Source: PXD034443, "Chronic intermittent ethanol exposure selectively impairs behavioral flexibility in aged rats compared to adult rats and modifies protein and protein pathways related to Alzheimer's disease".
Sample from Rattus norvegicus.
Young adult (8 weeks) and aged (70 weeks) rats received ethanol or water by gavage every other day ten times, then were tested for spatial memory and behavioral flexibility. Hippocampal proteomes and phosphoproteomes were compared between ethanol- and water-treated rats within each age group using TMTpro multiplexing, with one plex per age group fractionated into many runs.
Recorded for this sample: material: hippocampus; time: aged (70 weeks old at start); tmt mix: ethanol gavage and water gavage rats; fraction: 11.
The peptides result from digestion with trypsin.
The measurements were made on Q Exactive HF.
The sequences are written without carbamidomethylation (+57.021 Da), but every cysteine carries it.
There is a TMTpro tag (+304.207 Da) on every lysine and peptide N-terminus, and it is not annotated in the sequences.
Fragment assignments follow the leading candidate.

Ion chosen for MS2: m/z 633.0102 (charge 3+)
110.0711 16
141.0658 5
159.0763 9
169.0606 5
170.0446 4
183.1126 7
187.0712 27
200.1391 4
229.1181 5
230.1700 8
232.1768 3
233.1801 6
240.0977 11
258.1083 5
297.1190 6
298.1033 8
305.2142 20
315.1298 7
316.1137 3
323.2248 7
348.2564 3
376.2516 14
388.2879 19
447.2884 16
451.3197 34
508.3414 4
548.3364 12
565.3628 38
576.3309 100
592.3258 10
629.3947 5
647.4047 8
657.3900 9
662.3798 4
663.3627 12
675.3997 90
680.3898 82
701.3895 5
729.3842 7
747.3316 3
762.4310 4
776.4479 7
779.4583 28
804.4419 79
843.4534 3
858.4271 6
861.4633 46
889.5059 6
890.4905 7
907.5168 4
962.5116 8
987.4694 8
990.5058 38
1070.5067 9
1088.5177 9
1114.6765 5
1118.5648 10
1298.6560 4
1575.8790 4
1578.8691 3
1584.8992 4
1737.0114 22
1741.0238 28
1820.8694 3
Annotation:
451.3197,y1 +K
565.3628,y2 +N
680.3898,y3 +D
779.4583,y4 +V
907.5168,y5 +Q
376.2516,b1 +A
447.2884,b2 +A
576.3309,b3 +E
675.3997,b4 +V
804.4419,b5 +E
861.4633,b6 +G
990.5058,b7 +E
1118.5648,b8 +Q
662.3798,y3-H2O
663.3627,y3-NH3
762.4310,y4-NH3
889.5059,y5-H2O
890.4905,y5-NH3
657.3900,b4-H2O
843.4534,b6-H2O
348.2564,a1
548.3364,a3
647.4047,a4
776.4479,a5
962.5116,a7
159.0763,int(EG-CO)
169.0606,int(EG-H2O)
187.0712,int(EG)
229.1181,int(EV)
240.0977,int(EQ-H2O)
258.1083,int(EQ)
297.1190,int(GEQ-H2O)
298.1033,int(EGE-H2O)
315.1298,int(GEQ)
316.1137,int(EGE)
305.2142,whole tag
Possible sequences:
* AAEVEGEQVDNK (confident)
Mods: only the fixed ones; Matched intensity: 78%; Bond coverage: 11 of 11; From protein: Mitochondrial proton/calcium exchanger protein (Letm1, Q5XIN6); Location: 451-462